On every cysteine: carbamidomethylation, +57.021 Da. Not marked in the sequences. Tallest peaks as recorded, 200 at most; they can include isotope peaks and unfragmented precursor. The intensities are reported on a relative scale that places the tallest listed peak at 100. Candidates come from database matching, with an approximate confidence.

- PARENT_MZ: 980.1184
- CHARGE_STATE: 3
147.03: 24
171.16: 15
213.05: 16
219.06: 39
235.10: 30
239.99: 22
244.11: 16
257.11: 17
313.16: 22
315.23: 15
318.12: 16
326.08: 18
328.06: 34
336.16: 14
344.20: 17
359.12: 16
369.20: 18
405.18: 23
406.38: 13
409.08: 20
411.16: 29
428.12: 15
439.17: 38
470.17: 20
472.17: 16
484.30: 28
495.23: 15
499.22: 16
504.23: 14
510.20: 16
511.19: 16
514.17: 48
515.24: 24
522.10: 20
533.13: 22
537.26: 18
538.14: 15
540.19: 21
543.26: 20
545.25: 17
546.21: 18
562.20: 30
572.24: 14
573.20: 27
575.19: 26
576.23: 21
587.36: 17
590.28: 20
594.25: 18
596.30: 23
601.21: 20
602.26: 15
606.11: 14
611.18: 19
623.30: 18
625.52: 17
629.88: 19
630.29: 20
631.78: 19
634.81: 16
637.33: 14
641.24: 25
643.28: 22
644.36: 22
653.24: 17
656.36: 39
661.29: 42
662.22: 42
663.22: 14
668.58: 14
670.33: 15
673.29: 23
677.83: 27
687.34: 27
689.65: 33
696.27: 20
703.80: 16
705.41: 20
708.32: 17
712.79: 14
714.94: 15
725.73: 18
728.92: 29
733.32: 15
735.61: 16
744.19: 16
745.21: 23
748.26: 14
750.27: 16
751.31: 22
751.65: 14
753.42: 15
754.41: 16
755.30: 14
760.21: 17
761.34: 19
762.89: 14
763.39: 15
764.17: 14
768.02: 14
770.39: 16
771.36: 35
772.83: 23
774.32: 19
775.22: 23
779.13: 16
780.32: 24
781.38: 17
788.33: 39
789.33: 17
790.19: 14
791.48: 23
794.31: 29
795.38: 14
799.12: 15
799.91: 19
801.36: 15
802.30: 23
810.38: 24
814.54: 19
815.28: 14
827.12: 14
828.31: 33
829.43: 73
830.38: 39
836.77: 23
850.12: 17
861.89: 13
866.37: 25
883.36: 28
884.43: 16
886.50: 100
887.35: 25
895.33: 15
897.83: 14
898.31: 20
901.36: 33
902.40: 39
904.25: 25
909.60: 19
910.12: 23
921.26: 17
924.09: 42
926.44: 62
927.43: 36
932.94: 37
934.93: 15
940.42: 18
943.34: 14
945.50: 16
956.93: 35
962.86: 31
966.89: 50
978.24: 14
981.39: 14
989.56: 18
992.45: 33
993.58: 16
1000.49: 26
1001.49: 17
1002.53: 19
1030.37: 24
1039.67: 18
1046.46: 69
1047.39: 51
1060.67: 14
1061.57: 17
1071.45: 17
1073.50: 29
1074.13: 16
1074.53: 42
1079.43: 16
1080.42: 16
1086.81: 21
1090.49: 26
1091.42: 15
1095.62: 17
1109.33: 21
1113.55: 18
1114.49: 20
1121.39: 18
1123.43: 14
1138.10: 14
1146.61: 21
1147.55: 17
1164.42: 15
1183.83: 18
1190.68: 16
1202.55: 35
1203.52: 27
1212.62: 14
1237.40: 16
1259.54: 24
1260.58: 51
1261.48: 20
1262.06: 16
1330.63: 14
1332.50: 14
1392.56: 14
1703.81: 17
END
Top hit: ISTHTFTLGDETSM(ox)AANVCGPAFGYFK
Match probability: 0.99
Modified residues: oxidation on M14 | Chemical formula: C130H192N32O42S2 | Error: +0.7 ppm | Share of listed intensity explained: 18% | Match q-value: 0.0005 | Protein: (S)-8-amino-7-oxononanoate synthase BioU (bioU, Q111Q1) | Residues: 286-312 | Organism: Trichodesmium erythraeum | Residues the ladder does not order: I1-H4, G9-D10, T12-A15, N17-V18, P21-A22, G24-F26
Marked peaks:
ion	m/z
y1 +K	147.03
y4 +GYF	514.17
y5 +F	661.29
y7 +PA	829.43
y8 +G	886.50
y9 +C	1046.46
y11 +NV	1259.54
y12 +A	1330.63
b4	439.17
b5 +T	540.19
b6 +F	687.34
b7 +T	788.33
b8 +L	901.36
b10 +GD	1073.50
b11 +E	1202.55
b7-H2O	770.39
b9-H2O	940.42
b7 isotope	789.33
y7 isotope	830.38
y8 isotope	887.35
y9 isotope	1047.39
b11 isotope	1203.52

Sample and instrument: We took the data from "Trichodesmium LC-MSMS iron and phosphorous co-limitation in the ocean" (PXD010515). The sample originates from Trichodesmium erythraeum IMS101. The sample: strain: IMS101. Cleaved with trypsin. Which instrument? Orbitrap Fusion. MS2 resolution: low (0.5 m/z tolerance).